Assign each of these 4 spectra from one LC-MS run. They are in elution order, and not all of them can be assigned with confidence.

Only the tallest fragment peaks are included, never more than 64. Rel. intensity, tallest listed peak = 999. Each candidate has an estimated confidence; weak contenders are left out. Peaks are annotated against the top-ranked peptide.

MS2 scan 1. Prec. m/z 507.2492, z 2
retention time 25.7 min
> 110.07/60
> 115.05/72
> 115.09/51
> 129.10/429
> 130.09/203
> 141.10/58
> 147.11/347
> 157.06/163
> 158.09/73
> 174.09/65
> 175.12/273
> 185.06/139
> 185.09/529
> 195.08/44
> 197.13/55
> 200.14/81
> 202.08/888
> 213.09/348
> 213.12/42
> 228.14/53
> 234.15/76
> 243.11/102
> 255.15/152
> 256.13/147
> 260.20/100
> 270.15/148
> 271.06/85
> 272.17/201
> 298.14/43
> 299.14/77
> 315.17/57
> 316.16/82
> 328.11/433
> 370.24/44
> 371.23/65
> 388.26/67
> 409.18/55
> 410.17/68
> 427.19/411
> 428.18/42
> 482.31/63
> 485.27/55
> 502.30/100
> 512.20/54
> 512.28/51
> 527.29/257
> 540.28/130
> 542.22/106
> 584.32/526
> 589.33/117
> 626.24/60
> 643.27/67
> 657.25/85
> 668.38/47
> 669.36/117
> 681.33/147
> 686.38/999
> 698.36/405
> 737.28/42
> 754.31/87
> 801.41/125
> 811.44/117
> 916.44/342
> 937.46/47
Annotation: y1-H2O+ 129.10, y1-NH3+ 130.09, y1+ 147.11, internal SN-CO 174.09, a2+ 185.09, b2-H2O+ 195.08, internal SN 202.08, b2+ 213.09, internal NQ 243.11, y2+ 260.20, internal PSN 299.14, b3+ 328.11, y3-H2O+ 370.24, y3-NH3+ 371.23, y3+ 388.26, internal PSNQ 427.19, y4-NH3+ 485.27, y4+ 502.30, b5+ 512.20, internal PSNQI 540.28, y5+ 589.33, b6+ 626.24, y6-H2O+ 668.38, y6-NH3+ 669.36, y6+ 686.38, b7-NH3+ 737.28, b7+ 754.31, y7+ 801.41, y8+ 916.44
Matches:
- PDDPSNQIK, 99%
Modifications: none | Error: +1.3 ppm | Species: Homo sapiens | Measured neutral mass: 1012.484 Da | Residues whose order the peaks leave open: none

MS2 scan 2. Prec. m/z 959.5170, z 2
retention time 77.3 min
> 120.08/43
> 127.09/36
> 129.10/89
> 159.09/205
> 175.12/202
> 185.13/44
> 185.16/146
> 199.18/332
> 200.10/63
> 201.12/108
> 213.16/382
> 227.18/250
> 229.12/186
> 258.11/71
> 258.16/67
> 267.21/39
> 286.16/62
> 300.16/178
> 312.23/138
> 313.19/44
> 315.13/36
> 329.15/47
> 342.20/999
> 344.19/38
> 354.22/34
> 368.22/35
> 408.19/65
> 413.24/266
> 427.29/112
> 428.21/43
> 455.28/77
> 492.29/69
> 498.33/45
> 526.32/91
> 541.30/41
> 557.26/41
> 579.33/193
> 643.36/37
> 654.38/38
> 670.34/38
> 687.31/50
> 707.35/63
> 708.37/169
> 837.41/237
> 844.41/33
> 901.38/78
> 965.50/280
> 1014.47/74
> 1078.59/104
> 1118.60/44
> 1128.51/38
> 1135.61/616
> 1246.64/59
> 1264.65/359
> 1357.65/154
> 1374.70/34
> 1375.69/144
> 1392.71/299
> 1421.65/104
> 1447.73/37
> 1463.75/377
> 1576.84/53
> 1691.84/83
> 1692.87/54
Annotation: imm(F) 120.08, y1+ 175.12, internal LA 185.13, a2+ 199.18, internal AQ 200.10, internal LD-CO 201.12, b2+ 227.18, internal LD 229.12, internal QE 258.11, internal DLA 300.16, internal LAQ 313.19, internal QEG 315.13, internal AQE 329.15, b3+ 342.20, internal LDLA 413.24, a4+ 427.29, internal DLAQ 428.21, b4+ 455.28, y4+ 492.29, a5+ 498.33, b5+ 526.32, y5+ 579.33, b6+ 654.38, y6+ 708.37, y7+ 837.41, y8+ 965.50, y9+ 1078.59, y10+ 1135.61, y11-H2O+ 1246.64, y11+ 1264.65, y12-H2O+ 1374.70, y12-NH3+ 1375.69, y12+ 1392.71, y13+ 1463.75, y14+ 1576.84
Matches:
- LLDLAQEGLKEESGFLR, 99%
Modifications: none | Error: -0.7 ppm | Measured neutral mass: 1917.019 Da | Residues whose order the peaks leave open: G14-L16

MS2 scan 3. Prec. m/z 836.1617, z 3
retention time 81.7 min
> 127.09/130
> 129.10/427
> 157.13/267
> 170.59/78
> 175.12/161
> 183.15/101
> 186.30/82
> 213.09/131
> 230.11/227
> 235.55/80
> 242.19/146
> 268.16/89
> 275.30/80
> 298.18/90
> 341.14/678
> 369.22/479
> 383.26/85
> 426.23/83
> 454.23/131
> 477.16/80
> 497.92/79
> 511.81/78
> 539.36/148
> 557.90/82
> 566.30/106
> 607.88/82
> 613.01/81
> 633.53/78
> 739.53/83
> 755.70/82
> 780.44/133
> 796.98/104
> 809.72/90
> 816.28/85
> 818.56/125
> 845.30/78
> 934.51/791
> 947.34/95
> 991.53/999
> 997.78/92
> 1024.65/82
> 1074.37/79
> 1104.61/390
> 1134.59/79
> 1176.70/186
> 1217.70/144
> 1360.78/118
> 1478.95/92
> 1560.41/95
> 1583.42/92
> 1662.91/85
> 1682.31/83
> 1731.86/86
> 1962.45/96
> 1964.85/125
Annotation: a2+ 157.13, y1+ 175.12, internal PN(+0.98) 213.09, internal LK 242.19, internal LGP 268.16, internal PLS 298.18, internal PN(+0.98)Q 341.14, y3+ 369.22, internal IPN(+0.98)Q 454.23, internal PGPSNL 566.30, y7+ 780.44, b8-H2O+ 818.56, y9+ 934.51, y10+ 991.53, y11+ 1104.61, b11+ 1176.70, y12+ 1217.70
Matches:
- ALLKPLSIPN(+0.98)QLLLGPGPSNLPPR, 55%
- ALLKPLSIPNQ(+0.98)LLLGPGPSNLPPR, 30%
The peaks do not settle the modification site.
Species: Homo sapiens | Measured neutral mass: 2505.463 Da

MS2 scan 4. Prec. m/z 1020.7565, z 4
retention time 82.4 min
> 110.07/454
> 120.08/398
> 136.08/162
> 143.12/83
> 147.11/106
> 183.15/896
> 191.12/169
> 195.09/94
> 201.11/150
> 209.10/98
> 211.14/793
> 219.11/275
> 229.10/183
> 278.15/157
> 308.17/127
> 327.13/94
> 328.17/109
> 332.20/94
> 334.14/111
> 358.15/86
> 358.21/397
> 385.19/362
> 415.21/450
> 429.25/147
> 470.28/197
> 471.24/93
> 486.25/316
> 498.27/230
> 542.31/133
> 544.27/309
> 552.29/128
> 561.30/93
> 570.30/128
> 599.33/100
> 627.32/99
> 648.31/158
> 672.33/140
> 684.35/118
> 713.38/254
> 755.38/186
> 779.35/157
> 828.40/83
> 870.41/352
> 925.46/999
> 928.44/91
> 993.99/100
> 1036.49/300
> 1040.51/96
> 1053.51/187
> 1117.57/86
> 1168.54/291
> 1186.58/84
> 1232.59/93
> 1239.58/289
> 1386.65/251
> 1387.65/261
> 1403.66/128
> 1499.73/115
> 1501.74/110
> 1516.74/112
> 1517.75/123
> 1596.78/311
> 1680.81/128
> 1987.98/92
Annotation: imm(H) 110.07, imm(F) 120.08, imm(Y) 136.08, y1+ 147.11, internal IP-CO 183.15, a2+ 191.12, internal HG 195.09, internal PM-CO 201.11, internal AH 209.10, internal IP 211.14, b2+ 219.11, internal PM 229.10, y2+ 278.15, internal HGI 308.17, internal PDN 327.13, internal PMV 328.17, b3+ 332.20, internal FAD 334.14, internal YHG 358.15, internal PLF 358.21, internal PMVG 385.19, y3+ 415.21, internal PLFA 429.25, internal IYHG 471.24, y4+ 486.25, internal PMVGI 498.27, a5+ 542.31, internal PLFAD 544.27, b5-H2O+ 552.29, b5+ 570.30, y5+ 599.33, b6+ 627.32, internal PDNIAH 648.31, internal PLFADQ 672.33, b7+ 684.35, y6+ 713.38, b8+ 755.38, y7+ 828.40, b9+ 870.41, y8+ 925.46, b18-H2O++ 928.44, b19++ 993.99, y9-NH3+ 1036.49, b11+ 1040.51, y9+ 1053.51, y10+ 1168.54, y11+ 1239.58, y12+ 1386.65, y12+ isotope 1387.65, b14+ 1403.66, y13+ 1499.73, b15+ 1516.74, b15+ isotope 1517.75, y14+ 1596.78
Matches:
- AFITHGGAN(+0.98)GIYEAIYHGIPMVGIPLFADQPDNIAHMK, 99%
Modifications: deamidation on N9 | Error: -2.6 ppm | Species: Homo sapiens | Measured neutral mass: 4078.997 Da | Residues whose order the peaks leave open: A1-F2, T4-H5, G10-I11, Y12-A14, Y16-I19, P20-I24

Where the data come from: The analysed material came from Homo sapiens. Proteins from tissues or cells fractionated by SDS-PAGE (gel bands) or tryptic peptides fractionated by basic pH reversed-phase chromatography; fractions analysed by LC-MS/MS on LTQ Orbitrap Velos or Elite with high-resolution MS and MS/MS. Experimental condition: clinical group: histologically normal; time: adult; material: liver; extract: basic reversed-phase peptide fractionation; method: basic reversed-phase fractionation, LTQ Orbitrap Elite; fraction: 11. Protease used: trypsin. Ions fragmented via HCD.